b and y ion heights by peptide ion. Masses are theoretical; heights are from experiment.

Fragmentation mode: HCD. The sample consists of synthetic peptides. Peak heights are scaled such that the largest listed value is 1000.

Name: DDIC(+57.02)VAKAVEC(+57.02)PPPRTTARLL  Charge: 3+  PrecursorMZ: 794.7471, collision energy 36
132.102=40[y1] 201.147=10[y3(2+)] 231.061=250[b2] 245.186=20[y2] 344.145=420[b3]
464.290=20[y8(2+)] 504.176=200[b4] 512.817=40[y9(2+)] 561.343=280[y10(2+)] 573.372=10[y5]
603.244=60[b5] 641.358=320[y11(2+)] 674.281=30[b6] 674.420=30[y6] 705.880=190[y12(2+)]
755.414=330[y13(2+)] 790.932=930[y14(2+)] 854.980=630[y15(2+)] 873.413=50[b8] 890.499=1000[y16(2+)]
940.033=350[y17(2+)] 972.482=20[b9] 1020.048=280[y18(2+)] 1101.525=20[b10] 1121.679=40[y10]

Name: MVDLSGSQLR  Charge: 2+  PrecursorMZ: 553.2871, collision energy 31
175.119=60[y1] 231.116=240[b2] 288.203=20[y2] 346.143=410[b3] 416.262=20[y3]
459.227=10[b4] 503.294=40[y4] 546.259=10[b5] 560.315=290[y5] 647.347=650[y6]
760.431=270[y7] 875.458=1000[y8] 974.527=110[y9]

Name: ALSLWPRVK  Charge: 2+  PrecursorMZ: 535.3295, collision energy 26
147.113=50[y1] 185.128=360[b2] 246.181=10[y2] 272.160=310[b3] 343.211=90[y5(2+)]
385.245=120[b4] 399.753=100[y6(2+)] 402.282=40[y3] 443.269=680[y7(2+)] 499.335=1000[y4]
499.811=170[y8(2+)] 571.324=110[b5] 685.414=850[y5] 798.498=270[y6] 824.478=30[b7]
885.531=930[y7] 923.546=40[b8]

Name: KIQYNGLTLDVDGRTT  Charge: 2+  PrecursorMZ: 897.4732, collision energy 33
120.066=10[y1] 221.113=30[y2] 242.186=90[b2] 370.245=180[b3] 377.214=30[y3]
434.236=1000[y4] 533.308=90[b4] 549.263=190[y5] 631.323=30[y12(2+)] 647.351=40[b5]
648.331=480[y6] 704.373=20[b6] 763.358=300[y7] 776.884=20[y14(2+)] 787.420=30[b14(2+)]
817.457=60[b7] 833.426=20[y15(2+)] 837.944=10[b15(2+)] 876.442=240[y8] 918.504=30[b8]
977.490=490[y9] 1090.574=120[y10] 1146.615=60[b10] 1147.595=400[y11] 1261.638=340[y12]
1360.711=20[b12] 1424.702=170[y13] 1552.760=40[y14]

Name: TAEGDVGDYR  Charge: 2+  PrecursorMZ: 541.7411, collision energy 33
173.092=980[b2] 175.119=90[y1] 302.135=110[b3] 305.153=20[y5(2+)] 338.182=1000[y2]
359.156=20[b4] 453.209=60[y3] 474.183=50[b5] 510.231=630[y4] 573.251=10[b6]
609.299=510[y5] 724.326=170[y6] 781.348=820[y7] 910.390=950[y8] 981.427=100[y9]

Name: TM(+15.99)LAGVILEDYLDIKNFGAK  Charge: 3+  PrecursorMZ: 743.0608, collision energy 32
147.113=90[y1] 218.150=50[y2] 249.090=1000[b2] 275.171=90[y3] 362.174=390[b3]
389.235=60[y7(2+)] 422.240=100[y4] 433.212=90[b4] 446.748=30[y8(2+)] 490.233=30[b5]
503.290=60[y9(2+)] 536.283=280[y5] 584.822=100[y10(2+)] 589.301=90[b6] 642.335=50[y11(2+)]
664.378=290[y6] 702.385=100[b7] 706.856=140[y12(2+)] 763.398=240[y13(2+)] 777.462=250[y7]
815.470=20[b8] 819.940=310[y14(2+)] 869.475=60[y15(2+)] 892.489=450[y8] 897.985=270[y16(2+)]
903.471=20[b16(2+)] 933.504=220[y17(2+)] 990.046=180[y18(2+)] 1005.573=330[y9] 1059.539=20[b10]
1168.636=180[y10] 1283.663=310[y11] 1412.706=340[y12] 1525.790=260[y13] 1638.874=80[y14]

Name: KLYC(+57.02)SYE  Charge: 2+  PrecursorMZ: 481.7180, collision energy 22
148.060=780[y1] 242.186=60[b2] 311.124=210[y2] 326.660=30[b5(2+)] 398.156=60[y3]
405.250=210[b3] 408.191=20[b6(2+)] 558.186=110[y4] 565.280=180[b4] 652.312=640[b5]
721.250=80[y5] 815.376=1000[b6]

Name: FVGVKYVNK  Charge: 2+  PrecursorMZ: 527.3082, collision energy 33
147.113=750[y1] 247.144=980[b2] 261.156=1000[y2] 304.166=760[b3] 326.195=120[y5(2+)]
360.224=640[y3] 375.729=90[y6(2+)] 403.234=110[b4] 404.240=460[y7(2+)] 453.774=430[y8(2+)]
523.287=990[y4] 531.329=40[b5]

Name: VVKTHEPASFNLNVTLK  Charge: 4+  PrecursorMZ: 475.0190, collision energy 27
147.113=250[y1] 199.144=230[b2] 230.660=30[y4(2+)] 260.197=200[y2] 287.682=20[y5(2+)]
317.175=20[b9(3+)] 344.224=60[y6(2+)] 347.698=50[b6(2+)] 361.245=430[y3] 396.224=20[b7(2+)]
404.212=30[b11(3+)] 431.743=90[b8(2+)] 460.313=480[y4] 474.779=100[y8(2+)] 475.259=600[b9(2+)]
548.793=450[b10(2+)] 565.346=20[b5] 574.356=770[y5] 605.814=1000[b11(2+)] 662.356=160[b12(2+)]
687.440=190[y6] 694.388=110[b6] 719.378=80[b13(2+)] 801.483=60[y7] 862.478=30[b8]
949.510=20[b9] 1096.579=30[b10] 1210.621=20[b11]

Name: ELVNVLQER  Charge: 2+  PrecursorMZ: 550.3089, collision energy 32
175.119=90[y1] 243.134=390[b2] 304.162=80[y2] 342.202=40[b3] 429.246=20[y7(2+)]
432.220=280[y3] 456.245=40[b4] 545.304=760[y4] 555.314=40[b5] 644.373=340[y5]
758.416=1000[y6] 857.484=580[y7] 970.568=20[y8]